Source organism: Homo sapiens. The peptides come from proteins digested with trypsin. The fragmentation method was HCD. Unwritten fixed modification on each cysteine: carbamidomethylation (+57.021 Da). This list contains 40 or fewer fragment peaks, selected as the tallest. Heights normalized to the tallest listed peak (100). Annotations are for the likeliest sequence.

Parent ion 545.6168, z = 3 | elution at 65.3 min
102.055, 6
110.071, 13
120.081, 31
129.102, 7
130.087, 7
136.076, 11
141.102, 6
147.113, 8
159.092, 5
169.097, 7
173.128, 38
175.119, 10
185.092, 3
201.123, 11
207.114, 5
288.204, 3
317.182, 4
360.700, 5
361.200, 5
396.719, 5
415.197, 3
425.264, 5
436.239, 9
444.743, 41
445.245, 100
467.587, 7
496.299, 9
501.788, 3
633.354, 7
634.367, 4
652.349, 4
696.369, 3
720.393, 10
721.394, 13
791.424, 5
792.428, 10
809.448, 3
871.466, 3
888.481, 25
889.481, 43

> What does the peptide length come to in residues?
A total of 15 residues.

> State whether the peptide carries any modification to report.
The answer is no.

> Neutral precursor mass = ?
Multiplying (m/z − 1.00728) by 3 gives a neutral mass of 1633.829 Da.

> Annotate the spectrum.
[(175.119, "y1+"), (288.204, "y2+"), (425.264, "y3+"), (496.299, "y4+"), (633.354, "y5+"), (317.182, "y5++"), (720.393, "y6+"), (360.700, "y6++"), (791.424, "y7+"), (888.481, "y8+"), (444.743, "y8++"), (652.349, "y12++"), (467.587, "y13+++"), (871.466, "y8-NH3+"), (207.114, "a2+"), (110.071, "immonium H"), (120.081, "immonium F")]

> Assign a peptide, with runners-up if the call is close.
- FSPSQSLPASHAHLR (high)